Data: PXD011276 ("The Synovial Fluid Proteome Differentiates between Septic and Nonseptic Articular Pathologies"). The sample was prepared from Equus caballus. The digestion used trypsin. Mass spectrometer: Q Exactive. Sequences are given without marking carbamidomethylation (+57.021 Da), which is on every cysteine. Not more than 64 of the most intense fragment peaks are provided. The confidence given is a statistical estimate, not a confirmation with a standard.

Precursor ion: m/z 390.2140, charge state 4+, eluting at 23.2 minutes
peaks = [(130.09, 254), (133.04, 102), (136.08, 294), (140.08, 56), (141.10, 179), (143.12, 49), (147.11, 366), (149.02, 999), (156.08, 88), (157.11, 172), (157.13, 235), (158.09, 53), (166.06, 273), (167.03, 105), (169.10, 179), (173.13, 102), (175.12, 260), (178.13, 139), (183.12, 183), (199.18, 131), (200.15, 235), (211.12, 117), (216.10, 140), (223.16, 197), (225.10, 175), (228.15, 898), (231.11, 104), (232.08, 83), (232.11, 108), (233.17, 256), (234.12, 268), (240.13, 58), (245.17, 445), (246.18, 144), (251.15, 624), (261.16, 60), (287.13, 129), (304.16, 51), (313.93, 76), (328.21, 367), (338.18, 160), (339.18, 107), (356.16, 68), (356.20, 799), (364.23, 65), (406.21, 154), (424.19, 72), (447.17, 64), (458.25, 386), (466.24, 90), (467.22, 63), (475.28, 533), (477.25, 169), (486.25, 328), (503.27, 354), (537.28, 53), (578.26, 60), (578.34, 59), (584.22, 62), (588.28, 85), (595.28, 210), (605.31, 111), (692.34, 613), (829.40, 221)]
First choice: RAQFILHSQACVK (99%)
Theoretical neutral mass: 1556.8246 Da
Matched intensity: 48%
Cleavages seen: 10 of 12
Protein match: Complement C3 (C3, A0A9L0RG95)
Measured neutral mass: 1556.827 Da
Order taken from the database: R1-A2
What each peak is:
y1-NH3: 130.09
imm. C(cam): 133.04
y1: 147.11
a2: 200.15
b2-NH3: 211.12
b2: 228.15
y2: 246.18
internal-SQA: 287.13
a3: 328.21
internal-LHS: 338.18
b3-NH3: 339.18
b3: 356.20
internal-ILH: 364.23
y3: 406.21
internal-HSQA: 424.19
internal-SQAC: 447.17
internal-LHSQ: 466.24
a4: 475.28
y4: 477.25
b4-NH3: 486.25
b4: 503.27
y5-NH3: 588.28
y5: 605.31
y6: 692.34
y7: 829.40